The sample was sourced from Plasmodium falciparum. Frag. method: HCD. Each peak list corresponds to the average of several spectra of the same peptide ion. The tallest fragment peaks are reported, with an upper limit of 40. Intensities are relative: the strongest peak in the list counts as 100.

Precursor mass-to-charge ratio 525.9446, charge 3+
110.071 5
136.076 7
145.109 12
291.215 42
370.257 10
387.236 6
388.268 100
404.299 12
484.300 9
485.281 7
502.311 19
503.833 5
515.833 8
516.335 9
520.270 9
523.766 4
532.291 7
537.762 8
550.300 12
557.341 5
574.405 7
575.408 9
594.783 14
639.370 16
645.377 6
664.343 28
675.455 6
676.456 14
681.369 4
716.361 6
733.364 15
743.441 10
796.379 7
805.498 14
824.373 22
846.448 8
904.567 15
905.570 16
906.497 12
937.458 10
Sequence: (itraq4)-LEYNC(cam)IHNPK(itraq4) [almost certain]
Share of listed intensity explained: 65%
Fragment annotation:
110.071 5 Imm-H
136.076 7 Imm-Y
145.109 12 whole tag
291.215 42 y1
370.257 10 y2-H2O
387.236 6 b2
388.268 100 y2
404.299 12 ?
484.300 9 y3-H2O
485.281 7 y3-NH3
502.311 19 y3
503.833 5 ?
515.833 8 ?
516.335 9 ?
520.270 9 parent-NH3^3
523.766 4 ?
532.291 7 b3-H2O
537.762 8 b7^2
550.300 12 b3
557.341 5 ?
574.405 7 ?
575.408 9 ?
594.783 14 b8^2
639.370 16 y4
645.377 6 ?
664.343 28 b4
675.455 6 ?
676.456 14 ?
681.369 4 ?
716.361 6 ?
733.364 15 ?
743.441 10 ?
796.379 7 a5
805.498 14 ?
824.373 22 b5
846.448 8 ?
904.567 15 ?
905.570 16 ?
906.497 12 ?
937.458 10 b6